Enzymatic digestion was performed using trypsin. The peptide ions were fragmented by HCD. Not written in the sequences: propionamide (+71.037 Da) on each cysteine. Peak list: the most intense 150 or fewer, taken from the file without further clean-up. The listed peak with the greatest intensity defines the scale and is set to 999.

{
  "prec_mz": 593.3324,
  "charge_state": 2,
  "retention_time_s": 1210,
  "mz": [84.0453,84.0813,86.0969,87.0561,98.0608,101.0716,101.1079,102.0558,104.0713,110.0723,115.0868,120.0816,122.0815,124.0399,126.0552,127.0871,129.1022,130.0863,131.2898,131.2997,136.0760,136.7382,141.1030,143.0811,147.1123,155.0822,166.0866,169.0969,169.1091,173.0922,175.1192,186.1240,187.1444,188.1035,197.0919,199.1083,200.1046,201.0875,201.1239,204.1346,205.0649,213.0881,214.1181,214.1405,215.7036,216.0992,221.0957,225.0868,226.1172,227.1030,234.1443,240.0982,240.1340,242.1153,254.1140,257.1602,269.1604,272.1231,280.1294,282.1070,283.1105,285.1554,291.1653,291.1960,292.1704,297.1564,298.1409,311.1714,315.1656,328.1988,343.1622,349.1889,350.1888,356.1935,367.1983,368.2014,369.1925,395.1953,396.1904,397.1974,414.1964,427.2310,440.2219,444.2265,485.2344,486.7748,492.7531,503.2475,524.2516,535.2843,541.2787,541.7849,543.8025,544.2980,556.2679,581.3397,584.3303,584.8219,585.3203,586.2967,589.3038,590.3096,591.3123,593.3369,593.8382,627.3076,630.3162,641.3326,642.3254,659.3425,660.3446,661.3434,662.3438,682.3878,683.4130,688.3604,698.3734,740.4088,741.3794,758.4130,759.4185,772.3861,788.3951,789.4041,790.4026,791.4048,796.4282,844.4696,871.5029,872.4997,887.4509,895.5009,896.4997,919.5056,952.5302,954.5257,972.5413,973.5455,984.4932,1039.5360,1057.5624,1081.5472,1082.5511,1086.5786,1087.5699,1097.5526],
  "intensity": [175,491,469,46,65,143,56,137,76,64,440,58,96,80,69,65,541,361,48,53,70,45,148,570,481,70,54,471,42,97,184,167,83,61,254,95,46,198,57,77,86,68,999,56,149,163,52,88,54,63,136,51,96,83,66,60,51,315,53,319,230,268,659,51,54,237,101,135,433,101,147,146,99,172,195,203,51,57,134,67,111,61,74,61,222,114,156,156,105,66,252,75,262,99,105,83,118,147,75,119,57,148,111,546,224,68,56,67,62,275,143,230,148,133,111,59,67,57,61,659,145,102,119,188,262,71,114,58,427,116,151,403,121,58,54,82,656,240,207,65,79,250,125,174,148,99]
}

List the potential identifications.
VNTLVRPDGSK
Confidence: 0.99

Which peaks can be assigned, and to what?
y1 147.11, y2 234.14, y3 291.17, y5 503.25, y6 659.34, y7 758.41, y8 871.50, y9 972.54, y9^2+ 486.77, y10 1086.58, y10^2+ 543.80, b2 214.12, b3 315.17, b6 683.41, b8 895.50, b9 952.53, b10 1039.54, y1-H2O 129.10, y1-NH3 130.09, y5-H2O 485.23, y6-H2O 641.33, y6-NH3 642.33, y7-H2O 740.41, y7-NH3 741.38, y9-H2O 954.53, y10-NH3^2+ 535.28, b2-NH3 197.09, b3-H2O 297.16, b3-NH3 298.14, a2 186.12, prec-H2O^2+ 584.33, prec-NH3^2+ 584.82, internal NT-CO 188.10, internal PD 213.09, internal NT 216.10, imm. K-NH3 84.08, imm. L/I 86.10, imm. N 87.06, imm. K 101.11, y3 M+1 292.17, prec-NH3^2+ M+1 585.32, y6 M+1 660.34, y7 M+1 759.42, y8 M+1 872.50, b8 M+1 896.50, y9 M+1 973.55

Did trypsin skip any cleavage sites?
The peptide contains none.

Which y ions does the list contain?
y1, y2, y3, y5, y6, y7, y8, y9 and y10.

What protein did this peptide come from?
Large ribosomal subunit protein uL23 N-terminal domain-containing protein (PANT1444_LOCUS4976, A0A7S0E9A1, Phaeocystis antarctica), residues 115 to 125.

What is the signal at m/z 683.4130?
Ion: b6. m/z: 683.4130. Corresponds to the first 6 residues (VNTLVR), charge 1+.